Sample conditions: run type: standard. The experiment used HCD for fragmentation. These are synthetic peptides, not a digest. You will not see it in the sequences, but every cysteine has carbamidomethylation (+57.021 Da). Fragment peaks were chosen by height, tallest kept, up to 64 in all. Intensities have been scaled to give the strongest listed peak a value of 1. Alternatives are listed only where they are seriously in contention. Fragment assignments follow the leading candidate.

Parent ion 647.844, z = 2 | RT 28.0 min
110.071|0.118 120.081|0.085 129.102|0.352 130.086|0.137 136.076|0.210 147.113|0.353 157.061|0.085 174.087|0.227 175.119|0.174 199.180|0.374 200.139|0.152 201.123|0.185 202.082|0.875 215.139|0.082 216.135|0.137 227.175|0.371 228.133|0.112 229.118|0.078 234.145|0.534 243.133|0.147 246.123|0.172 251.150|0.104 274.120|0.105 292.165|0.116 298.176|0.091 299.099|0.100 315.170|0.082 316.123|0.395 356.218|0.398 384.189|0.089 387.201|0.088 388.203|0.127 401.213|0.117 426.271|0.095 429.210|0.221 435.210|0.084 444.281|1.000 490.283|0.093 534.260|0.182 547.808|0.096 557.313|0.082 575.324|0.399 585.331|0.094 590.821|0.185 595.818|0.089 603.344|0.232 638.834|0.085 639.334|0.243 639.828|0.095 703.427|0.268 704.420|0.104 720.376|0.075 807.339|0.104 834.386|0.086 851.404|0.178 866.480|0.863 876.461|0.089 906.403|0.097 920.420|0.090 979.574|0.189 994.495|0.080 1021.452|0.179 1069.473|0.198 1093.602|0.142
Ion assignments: 147.11 is y1, 234.15 is y2, 444.28 is y4, 575.32 is y5, 703.43 is y6, 866.48 is y7, 979.57 is y8, 490.28 is y8++, 1093.60 is y9, 590.82 is y10++, 202.08 is b2, 316.12 is b3, 429.21 is b4, 720.38 is b6, 851.40 is b7, 129.10 is y1-H2O, 130.09 is y1-NH3, 216.14 is y2-H2O, 426.27 is y4-H2O, 557.31 is y5-H2O, 299.10 is b3-NH3, 834.39 is b7-NH3, 174.09 is a2, 401.21 is a4, 638.83 is p-H2O++, 639.33 is p-NH3++, 200.14 is internal-NI-CO, 201.12 is internal-LS, 228.13 is internal-NI, 292.17 is internal-YK, 298.18 is internal-PLS, 136.08 is imm. Y
Candidates, best first:
#1 NSNIYKMPLSK (0.99)
Elemental formula: C57H95N15O17S
Explained intensity: 65%
Bond coverage: 9 of 10
Measured neutral mass: 1293.673 Da
Order not fixed by the main ion series: P8-L9